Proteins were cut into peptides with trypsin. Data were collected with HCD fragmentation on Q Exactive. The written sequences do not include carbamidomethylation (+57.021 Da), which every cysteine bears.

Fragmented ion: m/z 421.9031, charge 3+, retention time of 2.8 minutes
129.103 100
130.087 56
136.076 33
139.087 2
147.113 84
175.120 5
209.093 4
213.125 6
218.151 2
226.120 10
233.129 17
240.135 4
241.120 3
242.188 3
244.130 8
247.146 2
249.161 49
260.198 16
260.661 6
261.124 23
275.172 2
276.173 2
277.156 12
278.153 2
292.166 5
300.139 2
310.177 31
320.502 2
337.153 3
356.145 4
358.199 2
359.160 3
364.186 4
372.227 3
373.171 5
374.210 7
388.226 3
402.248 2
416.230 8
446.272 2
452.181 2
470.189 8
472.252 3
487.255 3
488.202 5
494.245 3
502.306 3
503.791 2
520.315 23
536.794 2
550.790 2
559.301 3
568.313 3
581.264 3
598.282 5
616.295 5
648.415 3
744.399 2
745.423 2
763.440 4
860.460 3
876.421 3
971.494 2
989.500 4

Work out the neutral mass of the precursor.
The calculation (m/z − 1.00728) × 3 returns 1262.687 Da.

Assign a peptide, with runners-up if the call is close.
1. KEDKDKPYIK (99%)

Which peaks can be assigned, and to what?
129.103 -> y1-H2O, 130.087 -> y1-NH3, 136.076 -> imm(Y), 147.113 -> y1, 233.129 -> int(PY-CO), 240.135 -> b2-H2O, 241.120 -> b2-NH3, 242.188 -> y2-H2O, 244.130 -> int(DK), 249.161 -> int(YI-CO), 260.198 -> y2, 260.661 -> y4++, 261.124 -> int(PY), 277.156 -> int(YI), 300.139 -> b5-NH3++, 356.145 -> b3-NH3, 359.160 -> int(DKD), 364.186 -> b6-NH3++, 372.227 -> int(KDK), 373.171 -> b3, 374.210 -> int(PYI), 416.230 -> prec-NH3+++, 446.272 -> y7++, 487.255 -> int(DKDK), 488.202 -> int(EDKD), 494.245 -> b8-NH3++, 502.306 -> y4-H2O, 503.791 -> y8++, 520.315 -> y4, 550.790 -> b9-NH3++, 559.301 -> b9++, 568.313 -> y9++, 598.282 -> b5-H2O, 616.295 -> b5, 648.415 -> y5, 744.399 -> b6, 745.423 -> y6-H2O, 763.440 -> y6

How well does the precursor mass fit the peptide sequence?
theoretical_mz=421.9030; error=+0.3 ppm.

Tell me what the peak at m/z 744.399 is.
m/z 744.399, ion b6, the first 6 residues (KEDKDK), charge 1+.